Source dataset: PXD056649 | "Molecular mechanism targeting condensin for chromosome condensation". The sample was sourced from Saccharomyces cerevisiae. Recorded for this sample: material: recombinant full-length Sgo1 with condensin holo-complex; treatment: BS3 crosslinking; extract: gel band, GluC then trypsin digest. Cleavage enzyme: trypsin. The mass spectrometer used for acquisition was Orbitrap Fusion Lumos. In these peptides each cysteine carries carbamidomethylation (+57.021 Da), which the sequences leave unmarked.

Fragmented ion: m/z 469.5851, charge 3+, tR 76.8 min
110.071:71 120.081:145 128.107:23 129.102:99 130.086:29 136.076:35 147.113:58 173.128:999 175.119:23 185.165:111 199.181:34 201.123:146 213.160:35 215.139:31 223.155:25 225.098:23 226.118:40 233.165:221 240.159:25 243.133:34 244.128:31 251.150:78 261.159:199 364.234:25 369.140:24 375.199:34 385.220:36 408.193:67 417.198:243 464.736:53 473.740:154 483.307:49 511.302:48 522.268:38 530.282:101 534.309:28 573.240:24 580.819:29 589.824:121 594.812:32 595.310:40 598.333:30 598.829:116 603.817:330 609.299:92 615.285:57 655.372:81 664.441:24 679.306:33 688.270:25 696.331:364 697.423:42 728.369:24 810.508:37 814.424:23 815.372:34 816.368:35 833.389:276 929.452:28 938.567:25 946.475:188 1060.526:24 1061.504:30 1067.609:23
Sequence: SLFLLHSSFNNK, 99%
Chemical formula: C65H99N17O18 | Calculated monoisotopic mass: 1405.7354 Da | Explained intensity: 74% | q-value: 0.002 | From protein: Coatomer subunit beta' (SEC27, P41811) | Residues: 712-723 | Neutral mass: 1405.733 Da | Peptide ends: one end was not made by the enzyme
Ion assignments:
  147.11 y1
  261.16 y2
  375.20 y3
  522.27 y4
  609.30 y5
  696.33 y6
  833.39 y7
  417.20 y7²⁺
  946.48 y8
  473.74 y8²⁺
  530.28 y9²⁺
  603.82 y10²⁺
  201.12 b2
  129.10 y1-H2O
  130.09 y1-NH3
  244.13 y2-NH3
  679.31 y6-NH3
  815.37 y7-H2O
  816.37 y7-NH3
  408.19 y7-H2O²⁺
  929.45 y8-NH3
  464.74 y8-H2O²⁺
  594.81 y10-H2O²⁺
  173.13 a2
  223.16 int. LH-CO
  225.10 int. HS
  251.15 int. LH
  364.23 int. LLH
  511.30 int. FLLH
  110.07 Imm-H
  120.08 Imm-F
  595.31 y10-H2O²⁺+i